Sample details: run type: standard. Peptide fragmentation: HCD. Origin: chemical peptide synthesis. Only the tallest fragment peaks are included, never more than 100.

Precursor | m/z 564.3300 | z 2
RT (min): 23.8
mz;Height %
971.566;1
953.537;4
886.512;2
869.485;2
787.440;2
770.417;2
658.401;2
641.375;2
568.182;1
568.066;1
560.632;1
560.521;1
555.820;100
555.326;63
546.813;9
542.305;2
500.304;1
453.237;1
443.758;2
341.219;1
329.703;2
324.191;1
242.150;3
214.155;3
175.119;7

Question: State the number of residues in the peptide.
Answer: 9 residues long.

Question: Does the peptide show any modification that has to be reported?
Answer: Modifications to report: none.

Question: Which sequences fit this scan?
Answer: QLVEVVRER, 99%

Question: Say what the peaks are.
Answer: 175.119 = y(1), 214.155 = a(2), 242.150 = b(2), 324.191 = b(3)-NH3, 329.703 = y(5)²⁺, 341.219 = b(3), 443.758 = y(7)²⁺, 453.237 = b(4)-NH3, 500.304 = y(8)²⁺, 542.305 = y(4)-NH3, 555.326 = precursor-H2O²⁺, 555.820 = precursor-NH3²⁺, 641.375 = y(5)-NH3, 658.401 = y(5), 770.417 = y(6)-NH3, 787.440 = y(6), 869.485 = y(7)-NH3, 886.512 = y(7), 953.537 = b(8)

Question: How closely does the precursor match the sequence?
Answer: The error is -0.4 ppm relative to the theoretical m/z of 564.3302.

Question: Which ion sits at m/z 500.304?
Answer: Ion: y(8)²⁺. m/z: 500.304. Corresponds to the last 8 residues (LVEVVRER), charge 2+.